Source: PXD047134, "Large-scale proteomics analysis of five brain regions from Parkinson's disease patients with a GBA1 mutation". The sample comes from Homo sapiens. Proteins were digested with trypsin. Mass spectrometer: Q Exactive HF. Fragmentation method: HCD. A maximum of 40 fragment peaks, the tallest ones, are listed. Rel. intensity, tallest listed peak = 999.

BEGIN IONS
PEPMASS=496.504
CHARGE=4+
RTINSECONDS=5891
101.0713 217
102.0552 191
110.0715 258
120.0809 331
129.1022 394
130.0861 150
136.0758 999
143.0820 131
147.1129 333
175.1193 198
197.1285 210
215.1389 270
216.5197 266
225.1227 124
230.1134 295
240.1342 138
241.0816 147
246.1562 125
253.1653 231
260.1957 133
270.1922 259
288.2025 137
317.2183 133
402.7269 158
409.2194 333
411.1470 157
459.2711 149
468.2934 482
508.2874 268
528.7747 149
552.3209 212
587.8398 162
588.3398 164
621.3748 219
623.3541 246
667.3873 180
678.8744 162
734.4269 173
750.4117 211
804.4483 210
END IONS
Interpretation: EESTYQAASVLHNVHGLK, probability 99%
Mods: none | Formula: C86H135N25O29 | Matched intensity: 54% | Bonds covered: 9 of 17 | Protein: Inactive dipeptidyl peptidase 10 (DPP10, Q8N608) | Residues: 698-715 | Organism: Homo sapiens | Observed mass: 1981.987 Da
Matched peaks: 101.0713 [imm. Q]; 102.0552 [a1]; 110.0715 [imm. H]; 129.1022 [y1-18]; 130.0861 [y1-17]; 136.0758 [imm. Y]; 143.0820 [internal AA]; 147.1129 [y1]; 230.1134 [internal AAS]; 241.0816 [b2-18]; 260.1957 [y2]; 317.2183 [y3]; 402.7269 [y7(2+)]; 459.2711 [y8(2+)]; 552.3209 [y10(2+)]; 587.8398 [y11(2+)]; 588.3398 [y11(2+) iso1]; 623.3541 [y12(2+)]; 667.3873 [y6]; 678.8744 [y13-17(2+)]; 804.4483 [y7]
Likely also present: ELELVYAR, charge 2, m/z 496.77; its peaks: 175.1193 [y1]; 246.1562 [y2]; 409.2194 [y3]; 508.2874 [y4]; 621.3748 [y5]; 750.4117 [y6]